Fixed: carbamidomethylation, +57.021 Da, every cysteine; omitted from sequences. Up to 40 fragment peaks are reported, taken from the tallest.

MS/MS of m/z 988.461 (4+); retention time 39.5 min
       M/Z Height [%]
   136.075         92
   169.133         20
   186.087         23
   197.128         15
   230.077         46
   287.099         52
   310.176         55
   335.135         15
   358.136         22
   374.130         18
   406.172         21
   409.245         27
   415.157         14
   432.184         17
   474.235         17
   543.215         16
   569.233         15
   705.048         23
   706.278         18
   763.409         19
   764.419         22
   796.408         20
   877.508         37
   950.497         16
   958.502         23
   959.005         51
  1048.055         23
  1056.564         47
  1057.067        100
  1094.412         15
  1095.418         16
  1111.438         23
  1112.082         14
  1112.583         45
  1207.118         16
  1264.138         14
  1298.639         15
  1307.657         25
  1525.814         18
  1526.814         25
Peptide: NDGAGQYGYNAYSNGDQPVYNIHNSM(ox)VQLNAGIVYK
Reliability: probable, 90%
Elemental formula: C172H252N48O58S | Theoretical neutral mass: 3949.7966 Da | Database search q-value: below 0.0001 | Measured neutral mass: 3949.815 Da | Residues the ladder does not order: N1-D2, G8-A11, Y12-Q28, L29-I33, Y35-K36
Assigned peaks: 136.075 = imm(Y) | 186.087 = internal-GAG | 230.077 = b2 | 287.099 = b3 | 310.176 = y2 | 335.135 = internal-GYN | 358.136 = b4 | 374.130 = internal-SNGD | 406.172 = internal-GQYG | 409.245 = y3 | 415.157 = b5 | 474.235 = internal-PVYN | 543.215 = b6 | 706.278 = b7 | 877.508 = y8 | 1094.412 = b11-NH3 | 1095.418 = b11-NH3 iso1 | 1111.438 = b11 | 1525.814 = y14-CH4SO | 1526.814 = y14-CH4SO iso1

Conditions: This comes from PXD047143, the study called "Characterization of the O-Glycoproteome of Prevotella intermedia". The specimen is from Prevotella intermedia ATCC 25611 = DSM 20706. The sample: strain: ATCC 25611. Proteins were proteolysed with trypsin. Measured on Orbitrap Fusion Lumos.